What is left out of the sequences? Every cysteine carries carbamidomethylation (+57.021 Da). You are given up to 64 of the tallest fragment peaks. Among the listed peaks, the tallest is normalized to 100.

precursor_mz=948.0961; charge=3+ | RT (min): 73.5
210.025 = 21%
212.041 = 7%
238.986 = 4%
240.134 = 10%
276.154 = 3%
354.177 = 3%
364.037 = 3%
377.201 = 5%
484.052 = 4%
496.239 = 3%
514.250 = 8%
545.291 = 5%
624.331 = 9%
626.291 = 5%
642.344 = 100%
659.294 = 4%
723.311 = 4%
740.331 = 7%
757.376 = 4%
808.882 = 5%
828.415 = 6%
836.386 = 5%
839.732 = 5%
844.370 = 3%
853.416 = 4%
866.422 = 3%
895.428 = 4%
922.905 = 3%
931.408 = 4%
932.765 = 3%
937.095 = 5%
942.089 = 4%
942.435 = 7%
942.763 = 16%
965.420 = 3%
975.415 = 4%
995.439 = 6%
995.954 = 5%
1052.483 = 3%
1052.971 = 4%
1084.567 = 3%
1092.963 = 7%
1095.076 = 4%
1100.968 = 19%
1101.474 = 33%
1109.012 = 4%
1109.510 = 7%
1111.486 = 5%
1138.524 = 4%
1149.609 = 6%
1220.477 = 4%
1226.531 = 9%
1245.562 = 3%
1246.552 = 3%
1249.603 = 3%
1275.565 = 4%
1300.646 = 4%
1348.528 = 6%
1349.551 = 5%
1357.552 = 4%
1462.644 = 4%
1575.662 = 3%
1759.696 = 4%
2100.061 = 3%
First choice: [Gln->pyro-Glu]-QKNSGQNLEEDMGQSEQKADPPATEK (almost certain, 99%)
Calculated monoisotopic mass: 2841.2723 Da
Explained intensity: 66%
Bonds covered: 16 of 25
Source protein: GrpE protein homolog 1, mitochondrial (GRPEL1, Q9HAV7)
Fragment assignments:
210.025 = 21% (?)
212.041 = 7% (?)
238.986 = 4% (?)
240.134 = 10% (b2)
276.154 = 3% (y2)
354.177 = 3% (b3)
364.037 = 3% (?)
377.201 = 5% (y3)
484.052 = 4% (?)
496.239 = 3% (PPATE internal)
514.250 = 8% (?)
545.291 = 5% (y5)
624.331 = 9% (y6-H2O)
626.291 = 5% (b6)
642.344 = 100% (y6)
659.294 = 4% (?)
723.311 = 4% (b7-NH3)
740.331 = 7% (b7)
757.376 = 4% (y7)
808.882 = 5% (y15++)
828.415 = 6% (y8)
836.386 = 5% (b8-NH3)
839.732 = 5% (?)
844.370 = 3% (?)
853.416 = 4% (b8)
866.422 = 3% (?)
895.428 = 4% (?)
922.905 = 3% (?)
931.408 = 4% (?)
932.765 = 3% (?)
937.095 = 5% (?)
942.089 = 4% (precursor-H2O+++)
942.435 = 7% (precursor-NH3+++)
942.763 = 16% (precursor-NH3+++ iso1)
965.420 = 3% (b9-NH3)
975.415 = 4% (?)
995.439 = 6% (y18++)
995.954 = 5% (?)
1052.483 = 3% (?)
1052.971 = 4% (?)
1084.567 = 3% (y10)
1092.963 = 7% (?)
1095.076 = 4% (?)
1100.968 = 19% (b20++)
1101.474 = 33% (b20++ iso1)
1109.012 = 4% (y20++)
1109.510 = 7% (y20++ iso1)
1111.486 = 5% (b10)
1138.524 = 4% (?)
1149.609 = 6% (?)
1220.477 = 4% (?)
1226.531 = 9% (b11)
1245.562 = 3% (?)
1246.552 = 3% (?)
1249.603 = 3% (?)
1275.565 = 4% (b24-NH3++)
1300.646 = 4% (y12)
1348.528 = 6% (?)
1349.551 = 5% (?)
1357.552 = 4% (b12)
1462.644 = 4% (?)
1575.662 = 3% (?)
1759.696 = 4% (?)
2100.061 = 3% (?)

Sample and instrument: Species listed for the study: Homo sapiens and Mus musculus. The digesting enzyme was trypsin. Instrument: Q Exactive.